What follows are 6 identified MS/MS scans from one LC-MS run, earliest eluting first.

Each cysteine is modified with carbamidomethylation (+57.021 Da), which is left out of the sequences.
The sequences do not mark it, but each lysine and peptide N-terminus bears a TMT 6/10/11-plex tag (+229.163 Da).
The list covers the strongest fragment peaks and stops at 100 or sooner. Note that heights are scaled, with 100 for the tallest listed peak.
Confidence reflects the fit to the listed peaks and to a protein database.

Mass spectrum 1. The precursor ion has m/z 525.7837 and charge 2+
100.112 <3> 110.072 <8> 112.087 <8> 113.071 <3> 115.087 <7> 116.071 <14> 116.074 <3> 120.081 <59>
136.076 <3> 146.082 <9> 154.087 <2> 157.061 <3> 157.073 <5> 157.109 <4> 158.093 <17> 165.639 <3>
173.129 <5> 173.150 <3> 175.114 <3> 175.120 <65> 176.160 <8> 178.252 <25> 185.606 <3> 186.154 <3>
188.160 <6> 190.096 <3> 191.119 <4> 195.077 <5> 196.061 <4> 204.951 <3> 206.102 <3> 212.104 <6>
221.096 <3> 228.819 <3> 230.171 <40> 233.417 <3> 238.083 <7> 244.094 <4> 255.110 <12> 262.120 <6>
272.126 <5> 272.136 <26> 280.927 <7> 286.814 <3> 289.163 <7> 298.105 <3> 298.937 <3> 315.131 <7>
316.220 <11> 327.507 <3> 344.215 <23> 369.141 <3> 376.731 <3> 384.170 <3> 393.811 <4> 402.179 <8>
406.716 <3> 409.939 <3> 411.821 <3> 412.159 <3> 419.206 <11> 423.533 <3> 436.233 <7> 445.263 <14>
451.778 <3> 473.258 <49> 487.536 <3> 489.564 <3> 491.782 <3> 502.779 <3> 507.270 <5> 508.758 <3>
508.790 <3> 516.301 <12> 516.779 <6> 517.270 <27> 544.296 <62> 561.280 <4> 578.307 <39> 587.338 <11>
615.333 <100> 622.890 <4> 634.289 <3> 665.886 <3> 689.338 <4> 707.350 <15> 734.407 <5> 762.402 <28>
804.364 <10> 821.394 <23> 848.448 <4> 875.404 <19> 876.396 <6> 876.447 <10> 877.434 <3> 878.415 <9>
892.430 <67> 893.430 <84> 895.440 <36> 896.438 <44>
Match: NEAAFNR
Estimated confidence: near certain, 99%
Identified fragments: 112.087 -> imm(R-NH3); 120.081 -> imm(F); 157.109 -> y1-H2O; 158.093 -> y1-NH3; 175.120 -> y1; 230.171 -> tag ion; 262.120 -> internal FN; 272.126 -> internal EAA; 272.136 -> y2-NH3; 289.163 -> y2; 316.220 -> a1; 344.215 -> b1; 419.206 -> y3-NH3; 436.233 -> y3; 445.263 -> a2; 473.258 -> b2; 507.270 -> y4; 516.301 -> a3; 516.779 -> precursor-H2O^2+; 517.270 -> precursor-NH3^2+; 544.296 -> b3; 561.280 -> y5-NH3; 578.307 -> y5; 587.338 -> a4; 615.333 -> b4; 689.338 -> y6-H2O; 707.350 -> y6; 734.407 -> a5; 762.402 -> b5; 848.448 -> a6; 876.447 -> b6

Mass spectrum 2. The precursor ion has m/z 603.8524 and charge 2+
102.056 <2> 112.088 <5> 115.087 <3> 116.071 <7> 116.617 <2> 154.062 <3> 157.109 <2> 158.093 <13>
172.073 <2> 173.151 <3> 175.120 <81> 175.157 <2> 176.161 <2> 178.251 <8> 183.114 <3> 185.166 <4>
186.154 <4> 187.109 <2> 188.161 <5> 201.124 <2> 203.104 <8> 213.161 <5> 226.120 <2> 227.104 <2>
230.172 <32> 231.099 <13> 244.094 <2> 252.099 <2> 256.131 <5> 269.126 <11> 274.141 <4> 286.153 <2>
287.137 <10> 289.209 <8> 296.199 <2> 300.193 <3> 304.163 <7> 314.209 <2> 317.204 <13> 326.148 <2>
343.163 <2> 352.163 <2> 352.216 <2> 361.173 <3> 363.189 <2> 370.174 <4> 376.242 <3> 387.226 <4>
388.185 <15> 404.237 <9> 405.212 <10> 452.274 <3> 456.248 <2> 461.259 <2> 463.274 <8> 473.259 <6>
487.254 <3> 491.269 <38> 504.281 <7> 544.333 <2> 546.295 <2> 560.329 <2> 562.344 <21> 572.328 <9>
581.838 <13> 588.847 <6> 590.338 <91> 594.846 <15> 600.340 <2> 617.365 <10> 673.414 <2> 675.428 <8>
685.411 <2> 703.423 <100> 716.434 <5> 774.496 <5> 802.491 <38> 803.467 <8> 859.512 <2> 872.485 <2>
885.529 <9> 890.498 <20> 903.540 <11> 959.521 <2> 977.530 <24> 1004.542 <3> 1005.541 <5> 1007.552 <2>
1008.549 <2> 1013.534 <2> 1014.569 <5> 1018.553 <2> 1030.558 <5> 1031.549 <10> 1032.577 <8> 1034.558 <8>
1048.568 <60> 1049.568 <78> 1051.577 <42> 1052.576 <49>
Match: SSSVLVTER
Estimated confidence: near certain, 99%
Identified fragments: 102.056 -> imm(E); 112.088 -> imm(R-NH3); 157.109 -> y1-H2O; 158.093 -> y1-NH3; 175.120 -> y1; 183.114 -> internal VT-H2O; 185.166 -> internal VL-CO; 187.109 -> internal SV; 201.124 -> internal VT; 203.104 -> internal TE-CO; 213.161 -> internal VL; 230.172 -> tag ion; 231.099 -> internal TE; 256.131 -> internal SSV-H2O; 274.141 -> internal SSV; 286.153 -> y2-H2O; 287.137 -> y2-NH3; 289.209 -> a1; 296.199 -> internal LVT-H2O; 300.193 -> internal SVL; 304.163 -> y2; 314.209 -> internal LVT; 317.204 -> b1; 376.242 -> a2; 387.226 -> internal SSVL; 388.185 -> y3-NH3; 404.237 -> b2; 405.212 -> y3; 463.274 -> a3; 473.259 -> b3-H2O; 487.254 -> y4-NH3; 491.269 -> b3; 504.281 -> y4; 562.344 -> a4; 572.328 -> b4-H2O; 590.338 -> b4; 594.846 -> precursor-H2O^2+; 600.340 -> y5-NH3; 617.365 -> y5; 675.428 -> a5; 685.411 -> b5-H2O; 703.423 -> b5; 716.434 -> y6; 774.496 -> a6; 802.491 -> b6; 803.467 -> y7; 872.485 -> y8-H2O; 885.529 -> b7-H2O; 890.498 -> y8; 903.540 -> b7; 1014.569 -> b8-H2O; 1032.577 -> b8

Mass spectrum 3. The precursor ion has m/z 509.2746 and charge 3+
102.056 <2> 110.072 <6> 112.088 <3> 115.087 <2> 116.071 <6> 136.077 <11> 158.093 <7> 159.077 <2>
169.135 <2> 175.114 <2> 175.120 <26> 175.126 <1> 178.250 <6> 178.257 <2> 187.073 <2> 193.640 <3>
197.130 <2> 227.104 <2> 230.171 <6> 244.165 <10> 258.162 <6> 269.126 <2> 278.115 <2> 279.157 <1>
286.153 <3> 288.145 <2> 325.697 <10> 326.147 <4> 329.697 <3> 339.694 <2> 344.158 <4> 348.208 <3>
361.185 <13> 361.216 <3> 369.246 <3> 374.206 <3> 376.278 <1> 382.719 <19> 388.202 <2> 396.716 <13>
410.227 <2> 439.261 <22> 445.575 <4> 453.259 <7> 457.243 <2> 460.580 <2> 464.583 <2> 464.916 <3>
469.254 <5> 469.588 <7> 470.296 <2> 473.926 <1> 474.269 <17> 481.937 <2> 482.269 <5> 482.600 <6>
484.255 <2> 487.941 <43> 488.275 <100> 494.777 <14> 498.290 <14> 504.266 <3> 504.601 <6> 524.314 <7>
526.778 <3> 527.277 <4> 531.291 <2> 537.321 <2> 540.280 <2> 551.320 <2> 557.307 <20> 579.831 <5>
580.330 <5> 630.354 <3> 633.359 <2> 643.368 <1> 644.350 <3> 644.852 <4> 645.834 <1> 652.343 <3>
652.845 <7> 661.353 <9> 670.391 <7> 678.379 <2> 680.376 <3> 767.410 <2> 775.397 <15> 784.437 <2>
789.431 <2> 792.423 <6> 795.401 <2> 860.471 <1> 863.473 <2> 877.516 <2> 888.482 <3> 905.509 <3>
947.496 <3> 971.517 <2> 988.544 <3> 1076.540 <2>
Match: REYNLM(ox)IGER
Estimated confidence: near certain, 99%
Identified fragments: 102.056 -> imm(E); 112.088 -> imm(R-NH3); 136.077 -> imm(Y); 158.093 -> y1-NH3; 175.120 -> y1; 193.640 -> b1^2+; 230.171 -> tag ion; 258.162 -> b2^2+; 286.153 -> y2-H2O; 339.694 -> b3^2+; 344.158 -> y3-NH3; 361.185 -> y3; 388.202 -> b4-NH3^2+; 396.716 -> b4^2+; 453.259 -> b5^2+; 457.243 -> y4-NH3; 474.269 -> y4; 487.941 -> precursor-CH4SO^3+; 498.290 -> b2-NH3; 526.778 -> b6^2+; 527.277 -> b6^2+ M+1; 557.307 -> y5-CH4SO; 661.353 -> b3-NH3; 670.391 -> y6-CH4SO; 678.379 -> b3; 775.397 -> b4-NH3; 784.437 -> y7-CH4SO; 792.423 -> b4; 877.516 -> a5; 888.482 -> b5-NH3; 905.509 -> b5; 947.496 -> y8-CH4SO; 988.544 -> b6-CH4SO; 1076.540 -> y9-CH4SO

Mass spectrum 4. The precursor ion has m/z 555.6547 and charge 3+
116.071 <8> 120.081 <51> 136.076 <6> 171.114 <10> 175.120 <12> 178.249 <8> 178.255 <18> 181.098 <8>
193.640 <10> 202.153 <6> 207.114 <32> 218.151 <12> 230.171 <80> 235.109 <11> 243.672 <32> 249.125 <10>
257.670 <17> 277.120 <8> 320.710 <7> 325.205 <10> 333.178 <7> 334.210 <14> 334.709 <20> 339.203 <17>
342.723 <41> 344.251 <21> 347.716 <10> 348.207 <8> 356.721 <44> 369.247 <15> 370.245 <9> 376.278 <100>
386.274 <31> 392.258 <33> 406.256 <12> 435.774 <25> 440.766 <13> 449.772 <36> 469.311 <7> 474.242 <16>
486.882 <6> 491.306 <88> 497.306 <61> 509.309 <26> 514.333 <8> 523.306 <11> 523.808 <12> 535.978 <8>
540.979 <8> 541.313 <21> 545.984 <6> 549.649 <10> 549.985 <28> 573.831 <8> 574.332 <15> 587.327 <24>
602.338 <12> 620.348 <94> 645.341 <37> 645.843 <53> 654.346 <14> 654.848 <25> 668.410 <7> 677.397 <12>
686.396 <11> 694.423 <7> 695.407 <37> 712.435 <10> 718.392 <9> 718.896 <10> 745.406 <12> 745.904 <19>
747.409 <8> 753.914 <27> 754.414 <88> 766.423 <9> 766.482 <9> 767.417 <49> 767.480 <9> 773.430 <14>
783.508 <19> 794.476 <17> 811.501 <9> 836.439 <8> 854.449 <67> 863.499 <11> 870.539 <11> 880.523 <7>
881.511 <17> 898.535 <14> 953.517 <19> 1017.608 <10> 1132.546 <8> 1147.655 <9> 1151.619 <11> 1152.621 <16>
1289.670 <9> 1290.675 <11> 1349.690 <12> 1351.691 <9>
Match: RQPTVSFEDK
Estimated confidence: near certain, 99%
Identified fragments: 120.081 -> imm(F); 193.640 -> b1^2+; 207.114 -> internal SF-CO; 230.171 -> tag ion; 235.109 -> internal SF; 249.125 -> internal FE-CO; 257.670 -> b2^2+; 277.120 -> internal FE; 347.716 -> b4-H2O^2+; 348.207 -> b4-NH3^2+; 356.721 -> b4^2+; 376.278 -> y1; 386.274 -> b1; 406.256 -> b5^2+; 440.766 -> b6-H2O^2+; 449.772 -> b6^2+; 491.306 -> y2; 497.306 -> b2-NH3; 514.333 -> b2; 523.306 -> b7^2+; 523.808 -> b7^2+ M+1; 549.649 -> precursor-H2O^3+; 602.338 -> y3-H2O; 620.348 -> y3; 645.341 -> b9^2+; 645.843 -> b9^2+ M+1; 694.423 -> b4-H2O; 695.407 -> b4-NH3; 712.435 -> b4; 767.417 -> y4; 783.508 -> a5; 794.476 -> b5-NH3; 811.501 -> b5; 836.439 -> y5-H2O; 854.449 -> y5; 870.539 -> a6; 880.523 -> b6-H2O; 881.511 -> b6-NH3; 898.535 -> b6; 953.517 -> y6; 1151.619 -> y8; 1289.670 -> b9; 1290.675 -> b9 M+1

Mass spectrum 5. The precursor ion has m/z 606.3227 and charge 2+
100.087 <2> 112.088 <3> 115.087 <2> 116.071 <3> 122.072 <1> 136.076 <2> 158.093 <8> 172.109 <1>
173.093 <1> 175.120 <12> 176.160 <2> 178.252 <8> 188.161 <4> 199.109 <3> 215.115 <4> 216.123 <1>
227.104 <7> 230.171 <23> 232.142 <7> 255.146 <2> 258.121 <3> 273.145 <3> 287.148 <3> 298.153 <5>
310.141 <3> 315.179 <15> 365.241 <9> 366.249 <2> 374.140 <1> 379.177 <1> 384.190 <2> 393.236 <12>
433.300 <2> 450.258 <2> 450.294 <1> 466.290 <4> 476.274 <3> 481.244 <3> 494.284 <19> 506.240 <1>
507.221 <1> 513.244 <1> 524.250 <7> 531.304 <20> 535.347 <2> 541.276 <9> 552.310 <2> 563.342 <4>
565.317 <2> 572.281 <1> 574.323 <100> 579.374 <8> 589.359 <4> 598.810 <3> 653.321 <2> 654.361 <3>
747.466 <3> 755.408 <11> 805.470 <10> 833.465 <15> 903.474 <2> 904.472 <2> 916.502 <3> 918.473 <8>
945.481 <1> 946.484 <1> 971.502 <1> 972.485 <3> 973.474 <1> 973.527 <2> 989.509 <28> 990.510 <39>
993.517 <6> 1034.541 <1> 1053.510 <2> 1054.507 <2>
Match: YTLPEM(ox)GR
Estimated confidence: near certain, 99%
Identified fragments: 112.088 -> imm(R-NH3); 136.076 -> imm(Y); 158.093 -> y1-NH3; 175.120 -> y1; 215.115 -> y2-NH3; 230.171 -> tag ion; 232.142 -> y2; 315.179 -> y3-CH4SO; 365.241 -> a1; 374.140 -> internal PEM(ox); 379.177 -> y3; 393.236 -> b1; 466.290 -> a2; 476.274 -> b2-H2O; 494.284 -> b2; 541.276 -> y5-CH4SO; 574.323 -> precursor-CH4SO^2+; 579.374 -> a3; 589.359 -> b3-H2O; 654.361 -> y6-CH4SO; 755.408 -> y7-CH4SO; 805.470 -> a5; 833.465 -> b5; 916.502 -> b6-CH4SO; 973.527 -> b7-CH4SO

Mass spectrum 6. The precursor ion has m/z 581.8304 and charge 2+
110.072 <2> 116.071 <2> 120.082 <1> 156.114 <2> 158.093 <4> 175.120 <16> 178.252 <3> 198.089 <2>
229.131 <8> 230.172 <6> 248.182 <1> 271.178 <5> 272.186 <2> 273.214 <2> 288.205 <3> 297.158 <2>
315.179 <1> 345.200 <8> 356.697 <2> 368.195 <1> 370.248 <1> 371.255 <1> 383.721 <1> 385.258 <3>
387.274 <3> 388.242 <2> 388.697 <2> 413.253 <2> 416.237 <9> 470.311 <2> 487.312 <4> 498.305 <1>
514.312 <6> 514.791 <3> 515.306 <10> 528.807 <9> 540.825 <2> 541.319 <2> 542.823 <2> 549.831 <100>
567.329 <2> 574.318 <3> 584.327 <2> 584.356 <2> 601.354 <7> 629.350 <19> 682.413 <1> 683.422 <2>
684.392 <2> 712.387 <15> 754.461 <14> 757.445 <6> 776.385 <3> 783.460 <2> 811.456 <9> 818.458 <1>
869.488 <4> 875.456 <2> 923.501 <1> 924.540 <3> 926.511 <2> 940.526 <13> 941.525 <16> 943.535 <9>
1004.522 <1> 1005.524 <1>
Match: DAVNM(ox)VLR
Estimated confidence: near certain, 99%
Identified fragments: 158.093 -> y1-NH3; 175.120 -> y1; 230.172 -> tag ion; 271.178 -> y2-NH3; 288.205 -> y2; 345.200 -> b1; 370.248 -> y3-NH3; 387.274 -> y3; 388.242 -> a2; 416.237 -> b2; 470.311 -> y4-CH4SO; 487.312 -> a3; 515.306 -> b3; 549.831 -> precursor-CH4SO^2+; 584.356 -> y5-CH4SO; 601.354 -> a4; 629.350 -> b4; 683.422 -> y6-CH4SO; 712.387 -> b5-CH4SO; 754.461 -> y7-CH4SO; 776.385 -> b5; 811.456 -> b6-CH4SO; 818.458 -> y7; 875.456 -> b6; 924.540 -> b7-CH4SO

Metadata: The sample was taken from Desulfitobacterium hafniense DCB-2. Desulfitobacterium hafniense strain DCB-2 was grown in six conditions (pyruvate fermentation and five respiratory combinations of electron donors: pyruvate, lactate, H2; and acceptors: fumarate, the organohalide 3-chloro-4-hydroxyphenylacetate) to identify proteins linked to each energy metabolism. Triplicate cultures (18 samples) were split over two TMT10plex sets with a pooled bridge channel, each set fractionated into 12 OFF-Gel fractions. Recorded for this sample: strain: DCB-2; material: cells; extract: OFF-Gel peptide fraction; fraction: 08. The protein sample was treated with trypsin for digestion. MS instrument: Orbitrap Fusion Lumos | fragmentation: HCD.